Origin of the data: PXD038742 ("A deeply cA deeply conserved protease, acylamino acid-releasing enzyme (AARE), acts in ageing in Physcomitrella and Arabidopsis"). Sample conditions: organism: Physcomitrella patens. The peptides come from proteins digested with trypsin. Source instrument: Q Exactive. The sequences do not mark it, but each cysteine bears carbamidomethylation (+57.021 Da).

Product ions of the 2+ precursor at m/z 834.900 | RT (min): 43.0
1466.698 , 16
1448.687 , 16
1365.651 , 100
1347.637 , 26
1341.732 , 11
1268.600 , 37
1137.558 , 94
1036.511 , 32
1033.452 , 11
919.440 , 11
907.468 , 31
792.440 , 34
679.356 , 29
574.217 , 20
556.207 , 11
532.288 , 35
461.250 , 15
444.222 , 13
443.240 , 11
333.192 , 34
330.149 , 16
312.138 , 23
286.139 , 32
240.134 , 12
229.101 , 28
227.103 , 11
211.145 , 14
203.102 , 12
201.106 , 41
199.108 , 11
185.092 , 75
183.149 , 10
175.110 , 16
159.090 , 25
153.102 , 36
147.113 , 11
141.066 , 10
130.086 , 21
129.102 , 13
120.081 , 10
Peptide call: TTTPMTEDLFAQWK
Confidence: very strong
Calculated monoisotopic mass: 1667.7865 Da; Intensity explained: 87%; Backbone bonds with an ion: 12 of 13; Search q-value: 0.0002; Precursor neutral mass: 1667.785 Da; Order not fixed by the main ion series: none
Peak annotations:
- 120.081: Imm-F
- 129.102: y1-H2O
- 130.086: y1-NH3
- 147.113: y1
- 159.090: Imm-W
- 175.110: a2
- 185.092: b2-H2O
- 199.108: internal-TP
- 201.106: internal-PM-CO
- 203.102: b2
- 229.101: internal-PM
- 286.139: b3-H2O
- 312.138: internal-TPM-H2O
- 330.149: internal-TPM
- 333.192: y2
- 443.240: y3-H2O
- 444.222: y3-NH3
- 461.250: y3
- 532.288: y4
- 574.217: internal-PMTED
- 679.356: y5
- 792.440: y6
- 907.468: y7
- 1036.511: y8
- 1137.558: y9
- 1268.600: y10
- 1347.637: y11-H2O
- 1365.651: y11
- 1448.687: y12-H2O
- 1466.698: y12